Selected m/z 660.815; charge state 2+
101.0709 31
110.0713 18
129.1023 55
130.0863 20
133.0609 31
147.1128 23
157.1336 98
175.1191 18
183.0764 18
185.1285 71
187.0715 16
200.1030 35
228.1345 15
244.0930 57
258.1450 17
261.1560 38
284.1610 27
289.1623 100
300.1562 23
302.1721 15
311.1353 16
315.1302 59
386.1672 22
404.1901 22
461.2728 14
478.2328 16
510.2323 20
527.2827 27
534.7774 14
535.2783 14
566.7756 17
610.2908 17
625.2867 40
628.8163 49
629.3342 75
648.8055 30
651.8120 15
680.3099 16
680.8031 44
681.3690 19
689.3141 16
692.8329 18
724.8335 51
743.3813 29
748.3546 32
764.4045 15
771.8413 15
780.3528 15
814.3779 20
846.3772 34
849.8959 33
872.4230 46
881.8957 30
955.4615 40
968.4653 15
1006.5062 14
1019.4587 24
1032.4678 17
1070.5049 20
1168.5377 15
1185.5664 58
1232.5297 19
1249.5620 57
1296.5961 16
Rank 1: TSLM(ox)ENPKN(deam)NR
Assignment confidence: near certain, 98%
Formula: C52H89N17O21S; Calculated monoisotopic mass: 1319.6140 Da; Order not shown by the fragments: P7-K8
Peak annotations:
- 175.1191: y1
- 289.1623: y2
- 404.1901: y3
- 629.3342: y5
- 743.3813: y6
- 872.4230: y7
- 1019.4587: y8
- 510.2323: y8^2
- 566.7756: y9^2
- 610.2908: y10^2
- 302.1721: b3
- 1032.4678: b9
- 955.4615: y8-64
- 478.2328: y8-64^2
- 534.7774: y9-64^2
- 284.1610: b3-18
- 968.4653: b9-64
- 628.8163: precursor-64^2
- 651.8120: precursor-18^2
- 535.2783: y9-64^2 isotope

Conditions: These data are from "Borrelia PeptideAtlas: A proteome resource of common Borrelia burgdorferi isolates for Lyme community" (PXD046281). Organism of origin: Borreliella burgdorferi. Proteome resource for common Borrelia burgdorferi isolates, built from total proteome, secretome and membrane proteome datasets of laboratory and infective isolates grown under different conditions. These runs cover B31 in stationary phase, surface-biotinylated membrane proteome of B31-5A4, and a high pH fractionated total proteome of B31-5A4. Conditions of this sample: run type: fraction series; strain: B31-5A4; extract: total proteome, high pH reversed-phase fractionation; fraction: fraction 8.